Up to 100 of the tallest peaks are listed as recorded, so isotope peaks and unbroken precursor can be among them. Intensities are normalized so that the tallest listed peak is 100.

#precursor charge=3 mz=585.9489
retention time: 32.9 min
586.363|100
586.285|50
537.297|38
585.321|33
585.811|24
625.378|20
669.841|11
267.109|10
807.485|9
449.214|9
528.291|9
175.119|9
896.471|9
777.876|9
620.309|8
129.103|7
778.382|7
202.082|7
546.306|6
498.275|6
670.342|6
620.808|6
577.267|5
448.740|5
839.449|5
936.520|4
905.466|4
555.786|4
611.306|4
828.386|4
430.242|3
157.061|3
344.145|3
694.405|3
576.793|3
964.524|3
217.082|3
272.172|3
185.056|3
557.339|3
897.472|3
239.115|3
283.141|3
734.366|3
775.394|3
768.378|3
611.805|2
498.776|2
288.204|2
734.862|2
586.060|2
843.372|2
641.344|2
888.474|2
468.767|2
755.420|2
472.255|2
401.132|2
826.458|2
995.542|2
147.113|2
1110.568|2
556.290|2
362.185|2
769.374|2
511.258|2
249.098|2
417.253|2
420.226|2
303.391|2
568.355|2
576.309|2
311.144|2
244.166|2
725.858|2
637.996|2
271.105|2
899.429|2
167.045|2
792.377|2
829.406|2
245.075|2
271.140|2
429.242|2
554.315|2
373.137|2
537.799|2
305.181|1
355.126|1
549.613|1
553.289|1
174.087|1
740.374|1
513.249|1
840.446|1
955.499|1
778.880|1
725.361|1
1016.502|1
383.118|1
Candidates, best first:
* SNSEVEDVGPTSHNRK | 99%
Error: +3.7 ppm; Matched intensity: 24%; From protein: Probable ATP-dependent RNA helicase DDX10 (DDX10, Q13206); Taxon: Homo sapiens; Observed mass: 1754.825 Da
Marked peaks:
ion	m/z
y1-H2O	129.103
y1	147.113
a2	174.087
b2-NH3	185.056
b2	202.082
b3-H2O	271.105
int(VED)	344.145
b4-NH3	401.132
y3	417.253
y7(2+)	420.226
y8(2+)	448.740
y9(2+)	498.275
y9(2+) M+1	498.776
y4	554.315
y10(2+)	555.786
y10(2+) M+1	556.290
y11-H2O(2+)	611.306
y11-H2O(2+) M+1	611.805
y11(2+)	620.309
y11(2+) M+1	620.808
y5	641.344
y12(2+)	669.841
y12(2+) M+1	670.342
y6-NH3	725.361
y13-NH3(2+)	725.858
y13(2+)	734.366
y13(2+) M+1	734.862
y14(2+)	777.876
y14(2+) M+1	778.382
y14(2+) M+2	778.880
y7	839.449
y7 M+1	840.446
y8	896.471
y8 M+1	897.472
y9	995.542
y10	1110.568

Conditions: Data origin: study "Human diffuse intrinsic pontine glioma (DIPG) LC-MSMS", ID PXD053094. Sample origin: Homo sapiens. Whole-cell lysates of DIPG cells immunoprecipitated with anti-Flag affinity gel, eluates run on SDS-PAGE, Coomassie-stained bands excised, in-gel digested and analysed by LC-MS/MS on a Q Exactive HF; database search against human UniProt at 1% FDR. Recorded for this sample: material: anti-Flag immunoprecipitate from whole-cell lysate; extract: Flag affinity pull-down, SDS-PAGE gel bands. Proteolytic enzyme: trypsin. MS instrument: Q Exactive HF | fragmentation: HCD.